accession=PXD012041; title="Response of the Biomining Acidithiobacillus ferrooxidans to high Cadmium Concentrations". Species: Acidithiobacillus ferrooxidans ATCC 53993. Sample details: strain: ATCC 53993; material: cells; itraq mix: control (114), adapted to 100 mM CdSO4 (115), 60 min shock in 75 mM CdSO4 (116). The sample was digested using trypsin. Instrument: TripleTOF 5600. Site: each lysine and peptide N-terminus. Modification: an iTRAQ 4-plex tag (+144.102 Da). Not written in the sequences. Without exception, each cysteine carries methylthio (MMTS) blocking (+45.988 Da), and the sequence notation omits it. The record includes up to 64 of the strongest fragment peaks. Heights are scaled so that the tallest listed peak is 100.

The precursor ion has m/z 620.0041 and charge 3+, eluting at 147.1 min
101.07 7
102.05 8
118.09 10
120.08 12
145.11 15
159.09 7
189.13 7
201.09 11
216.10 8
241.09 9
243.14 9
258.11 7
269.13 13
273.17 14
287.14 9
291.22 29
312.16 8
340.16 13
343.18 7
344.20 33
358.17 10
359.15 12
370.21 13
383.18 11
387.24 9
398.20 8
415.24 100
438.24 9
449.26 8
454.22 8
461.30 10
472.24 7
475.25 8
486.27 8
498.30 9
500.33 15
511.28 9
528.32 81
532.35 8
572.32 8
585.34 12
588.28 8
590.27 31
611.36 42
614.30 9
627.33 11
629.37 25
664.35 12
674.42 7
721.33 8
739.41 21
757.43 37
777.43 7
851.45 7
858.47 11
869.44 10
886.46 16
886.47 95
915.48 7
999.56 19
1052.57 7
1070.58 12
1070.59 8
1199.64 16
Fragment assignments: 118.09 y1 +V; 189.13 y2 +A; 273.17 b1 +Q; 344.20 b2 +A; 415.24 b3 +A; 528.32 b4 +I; 629.37 b5 +T; 757.43 b6 +Q; 886.47 b7 +E; 999.56 b8 +I; 1070.59 b9 +A; 1199.64 b10 +E; 611.36 b5-H2O; 739.41 b6-H2O; 869.44 b7-NH3; 1052.57 b9-H2O; 500.33 a4; 201.09 internal AE; 216.10 internal SAG; 258.11 internal QE; 287.14 internal SAGA; 359.15 internal TQE; 101.07 imm(Q); 102.05 imm(E)
Possible peptides:
#1 QAAITQEIAEISAGAAAV (99%)
Monoisotopic mass: 1856.9965 Da
Mass error: -3.3 ppm
Explained intensity: 59%
Bonds covered: 12 of 17
Protein match: ATP synthase gamma chain (atpG, B5ER43)
Protein positions: 271-288
Organism: Acidithiobacillus ferrooxidans
Order not shown by the fragments: I11-A16